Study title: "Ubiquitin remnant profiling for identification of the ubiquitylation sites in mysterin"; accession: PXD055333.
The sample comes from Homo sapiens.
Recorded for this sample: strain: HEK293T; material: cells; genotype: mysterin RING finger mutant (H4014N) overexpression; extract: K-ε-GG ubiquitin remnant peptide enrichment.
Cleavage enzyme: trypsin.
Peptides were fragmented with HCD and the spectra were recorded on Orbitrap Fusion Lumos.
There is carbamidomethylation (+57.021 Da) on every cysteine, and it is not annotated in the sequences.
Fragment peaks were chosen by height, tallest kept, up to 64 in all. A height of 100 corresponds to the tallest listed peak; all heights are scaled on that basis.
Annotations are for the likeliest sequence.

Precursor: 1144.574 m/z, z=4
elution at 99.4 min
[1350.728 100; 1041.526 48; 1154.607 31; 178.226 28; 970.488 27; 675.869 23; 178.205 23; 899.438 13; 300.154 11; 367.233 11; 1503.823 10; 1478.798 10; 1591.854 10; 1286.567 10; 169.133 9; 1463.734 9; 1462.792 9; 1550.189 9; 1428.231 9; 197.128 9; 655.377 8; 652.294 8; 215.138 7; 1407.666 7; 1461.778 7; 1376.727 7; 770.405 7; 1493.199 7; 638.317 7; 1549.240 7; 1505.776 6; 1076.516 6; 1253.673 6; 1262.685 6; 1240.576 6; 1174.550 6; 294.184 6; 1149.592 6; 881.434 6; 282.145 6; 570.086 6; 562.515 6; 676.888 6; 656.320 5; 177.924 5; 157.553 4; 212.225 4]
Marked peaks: 294.184 is y2 +FK, 655.377 is y5 +FTI, 770.405 is y6 +D, 899.438 is y7 +E, 970.488 is y8 +A, 1041.526 is y9 +A, 1154.607 is y10 +L, 1253.673 is y11 +V, 1350.728 is y12 +P, 675.869 is y12(2+), 1478.798 is y13 +Q, 1591.854 is y14 +L, 300.154 is b3 +EIG, 656.320 is b6 +INE, 1174.550 is b10, 1549.240 is b27(2+), 881.434 is y7-H2O, 1461.778 is y13-NH3, 282.145 is b3-H2O, 638.317 is b6-H2O, 1286.567 is b11-NH3, 215.138 is a2, 169.133 is PV-CO internal, 197.128 is PV internal, 1462.792 is y13-NH3 M+1
Potential peptides: {"EIGINEDQFQEACTSPLAK(gg)THTSQAILQPVLAAEDFTIFK": "90%"}
Modified residues: a diglycine remnant of ubiquitin on K19; Molecular formula: C202H316N52O67S; Theoretical neutral mass: 4574.2639 Da; Bond coverage: 14 of 39; From protein: Cilia- and flagella-associated protein 36 (CFAP36, Q96G28); Organism: Homo sapiens; Neutral mass: 4574.267 Da